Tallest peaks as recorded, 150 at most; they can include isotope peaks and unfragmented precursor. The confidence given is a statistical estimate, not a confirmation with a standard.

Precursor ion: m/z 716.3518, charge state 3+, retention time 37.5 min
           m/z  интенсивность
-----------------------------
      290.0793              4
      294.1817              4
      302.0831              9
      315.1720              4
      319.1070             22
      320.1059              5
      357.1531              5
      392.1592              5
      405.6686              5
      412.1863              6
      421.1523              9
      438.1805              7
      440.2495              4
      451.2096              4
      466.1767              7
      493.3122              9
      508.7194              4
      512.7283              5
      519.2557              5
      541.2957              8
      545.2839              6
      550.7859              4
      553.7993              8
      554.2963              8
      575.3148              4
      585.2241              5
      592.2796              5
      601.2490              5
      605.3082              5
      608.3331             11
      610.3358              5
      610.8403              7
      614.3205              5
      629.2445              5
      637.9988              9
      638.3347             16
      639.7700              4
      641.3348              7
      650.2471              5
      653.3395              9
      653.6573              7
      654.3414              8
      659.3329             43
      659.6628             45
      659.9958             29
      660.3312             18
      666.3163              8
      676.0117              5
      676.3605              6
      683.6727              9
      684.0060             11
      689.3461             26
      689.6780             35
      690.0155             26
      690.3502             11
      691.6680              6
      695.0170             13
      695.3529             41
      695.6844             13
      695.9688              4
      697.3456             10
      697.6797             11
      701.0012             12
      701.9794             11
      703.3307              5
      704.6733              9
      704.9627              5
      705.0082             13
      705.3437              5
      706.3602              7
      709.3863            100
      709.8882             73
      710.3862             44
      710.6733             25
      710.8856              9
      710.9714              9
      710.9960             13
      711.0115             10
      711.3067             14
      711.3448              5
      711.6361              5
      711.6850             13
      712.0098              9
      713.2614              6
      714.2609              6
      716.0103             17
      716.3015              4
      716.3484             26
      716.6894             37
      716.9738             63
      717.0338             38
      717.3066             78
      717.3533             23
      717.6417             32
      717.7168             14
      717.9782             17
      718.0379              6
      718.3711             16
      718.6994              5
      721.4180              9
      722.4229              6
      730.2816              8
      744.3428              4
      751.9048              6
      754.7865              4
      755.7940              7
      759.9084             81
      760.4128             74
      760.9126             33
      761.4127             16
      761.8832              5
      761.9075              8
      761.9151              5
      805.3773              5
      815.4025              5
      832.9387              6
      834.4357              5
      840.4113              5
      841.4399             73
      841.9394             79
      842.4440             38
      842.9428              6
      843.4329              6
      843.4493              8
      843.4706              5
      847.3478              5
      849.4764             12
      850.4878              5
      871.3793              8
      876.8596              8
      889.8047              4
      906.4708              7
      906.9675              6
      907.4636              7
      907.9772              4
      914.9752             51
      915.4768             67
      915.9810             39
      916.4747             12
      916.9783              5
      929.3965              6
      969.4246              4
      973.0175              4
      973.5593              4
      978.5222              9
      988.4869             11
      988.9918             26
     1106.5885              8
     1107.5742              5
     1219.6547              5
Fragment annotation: y4+ = 493.3122, y5+ = 608.3331, y6+ = 721.4180, y7+ = 849.4764, y8+ = 978.5222, y9+ = 1106.5885, y9++ = 553.7993, y10+ = 1219.6547, y10++ = 610.3358, y12++ = 709.3863, y13++ = 759.9084, y14++ = 841.4399, y15++ = 914.9752, y16++ = 988.4869, y16+++ = 659.3329, y17+++ = 697.3456, b3+ = 319.1070, b4+ = 466.1767, b5+ = 629.2445, b6+ = 730.2816, y9-NH3++ = 545.2839, y14-NH3++ = 832.9387, y15-NH3++ = 906.4708, b3-NH3+ = 302.0831, b6-NH3+ = 713.2614, a4+ = 438.1805, p-CH4SO+++ = 695.0170, p-NH3+++ = 710.6733, p+++ = 716.3484, int(FYT) = 412.1863, int(PTIQ) = 440.2495, y9++ iso1 = 554.2963, y10++ iso1 = 610.8403, y16+++ iso1 = 659.6628, y16+++ iso2 = 659.9958, y16+++ iso3 = 660.3312, y17+++ iso1 = 697.6797, y12++ iso1 = 709.8882, y12++ iso2 = 710.3862, y12++ iso3 = 710.8856, b6-NH3+ iso1 = 714.2609, p+++ iso1 = 716.6894, y6+ iso1 = 722.4229, y13++ iso1 = 760.4128, y13++ iso2 = 760.9126, y13++ iso3 = 761.4127, y14++ iso1 = 841.9394, y14++ iso2 = 842.4440, y14++ iso3 = 842.9428, y15-NH3++ iso1 = 906.9675, y15-NH3++ iso2 = 907.4636, y15++ iso1 = 915.4768, y15++ iso2 = 915.9810, y15++ iso3 = 916.4747
Peptide call: GNM[Oxidation]FYTPTIQEQIDAFKK, 99%
Molecular formula: C97H147N23O30S; Theoretical neutral mass: 2146.0405 Da; Matched intensity: 56%; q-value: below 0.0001; Neutral mass: 2146.034 Da

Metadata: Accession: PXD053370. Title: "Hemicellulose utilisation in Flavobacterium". The origin of the sample is Flavobacterium sp. F52. Sample details: strain: DSM2064 (UW101); material: whole cells; medium: minimal A medium with glucose. Peptides were produced with trypsin as the protease. Measured on Orbitrap Fusion.